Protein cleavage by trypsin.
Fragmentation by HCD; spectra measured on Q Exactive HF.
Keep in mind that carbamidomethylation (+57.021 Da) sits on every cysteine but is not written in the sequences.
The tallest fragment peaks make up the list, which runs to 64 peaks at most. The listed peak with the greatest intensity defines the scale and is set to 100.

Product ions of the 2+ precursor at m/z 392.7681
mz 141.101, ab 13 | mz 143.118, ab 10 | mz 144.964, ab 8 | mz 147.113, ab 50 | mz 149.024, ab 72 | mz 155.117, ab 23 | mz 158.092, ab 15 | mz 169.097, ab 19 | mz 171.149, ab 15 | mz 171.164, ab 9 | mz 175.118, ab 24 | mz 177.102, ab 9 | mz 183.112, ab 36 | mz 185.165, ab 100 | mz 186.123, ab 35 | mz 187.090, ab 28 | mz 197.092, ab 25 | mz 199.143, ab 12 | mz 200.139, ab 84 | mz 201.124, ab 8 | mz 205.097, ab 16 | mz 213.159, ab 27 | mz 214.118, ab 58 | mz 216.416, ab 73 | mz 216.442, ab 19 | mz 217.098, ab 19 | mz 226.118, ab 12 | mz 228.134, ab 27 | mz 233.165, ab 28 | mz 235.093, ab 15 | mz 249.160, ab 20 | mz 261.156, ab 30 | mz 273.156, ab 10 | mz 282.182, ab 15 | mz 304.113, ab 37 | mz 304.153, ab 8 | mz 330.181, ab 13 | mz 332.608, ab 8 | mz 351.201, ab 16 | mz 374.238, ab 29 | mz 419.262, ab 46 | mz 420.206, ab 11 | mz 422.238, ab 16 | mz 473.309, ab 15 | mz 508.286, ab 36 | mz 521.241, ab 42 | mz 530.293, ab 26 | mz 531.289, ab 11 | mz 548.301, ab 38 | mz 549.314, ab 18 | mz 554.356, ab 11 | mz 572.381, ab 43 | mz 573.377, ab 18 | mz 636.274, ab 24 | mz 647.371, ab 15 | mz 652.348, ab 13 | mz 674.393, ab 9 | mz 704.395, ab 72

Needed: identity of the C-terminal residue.
K, lysine.

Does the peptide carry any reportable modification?
No reportable modification.

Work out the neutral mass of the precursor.
That works out to 783.522 Da: (m/z − 1.00728) × 2.

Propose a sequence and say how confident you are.
LVVVLNK
Confidence in the match: 98%

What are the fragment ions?
  147.113 y(1)
  185.165 a(2)
  213.159 b(2)
  261.156 y(2)
  374.238 y(3)
  473.309 y(4)
  572.381 y(5)
Probable second peptide in the scan: VNIFGVESGKK, 3+, precursor 393.22. Ions: b(2) 214.118, y(4) 419.262, b(5) 531.289, y(5) 548.301, y(6) 647.371, y(7) 704.395